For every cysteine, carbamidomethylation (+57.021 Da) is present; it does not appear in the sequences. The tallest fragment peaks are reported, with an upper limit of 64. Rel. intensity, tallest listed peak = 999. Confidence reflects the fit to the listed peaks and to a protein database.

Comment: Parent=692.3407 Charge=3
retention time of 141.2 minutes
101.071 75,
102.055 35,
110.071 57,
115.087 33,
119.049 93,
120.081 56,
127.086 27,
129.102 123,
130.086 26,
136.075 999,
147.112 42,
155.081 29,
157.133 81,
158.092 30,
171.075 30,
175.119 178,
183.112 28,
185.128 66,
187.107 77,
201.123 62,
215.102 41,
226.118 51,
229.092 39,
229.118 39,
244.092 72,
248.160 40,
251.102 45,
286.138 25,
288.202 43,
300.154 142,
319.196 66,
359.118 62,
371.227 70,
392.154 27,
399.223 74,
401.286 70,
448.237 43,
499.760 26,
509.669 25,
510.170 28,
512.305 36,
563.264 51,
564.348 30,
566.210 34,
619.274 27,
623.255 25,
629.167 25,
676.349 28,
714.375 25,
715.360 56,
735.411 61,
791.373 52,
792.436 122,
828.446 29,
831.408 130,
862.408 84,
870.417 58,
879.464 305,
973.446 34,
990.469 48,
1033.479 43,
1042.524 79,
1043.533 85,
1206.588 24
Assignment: IADVLDQDYYSGGNYIIR - confident, 99%
Elemental formula: C93H139N23O31
Theoretical neutral mass: 2074.0007 Da
Share of listed intensity explained: 67%
Cleavages seen: 13 of 17
Peak assignments: 101.071 is imm. Q, 136.075 is imm. Y, 157.133 is a2, 158.092 is y1-NH3, 175.119 is y1, 185.128 is b2, 187.107 is DV-CO internal, 201.123 is LD-CO internal, 215.102 is DV internal, 229.092 is GGN internal, 229.118 is LD internal, 244.092 is DQ internal, 251.102 is YS internal, 286.138 is ADV internal, 288.202 is y2, 300.154 is b3, 359.118 is DQD internal, 371.227 is a4, 392.154 is GGNY internal, 399.223 is b4, 401.286 is y3, 512.305 is b5, 564.348 is y4, 735.411 is y6, 792.436 is y7, 870.417 is b8, 879.464 is y8, 1033.479 is b9, 1042.524 is y9, 1043.533 is y9 isotope

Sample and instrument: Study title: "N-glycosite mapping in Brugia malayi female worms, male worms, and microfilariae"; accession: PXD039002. Sample from Brugia malayi. The sample: material: whole worms; time: adult male; treatment: PNGase F deglycosylation in 18O water; extract: total tryptic peptides (no enrichment). The digest was prepared with trypsin. Acquired on Q Exactive.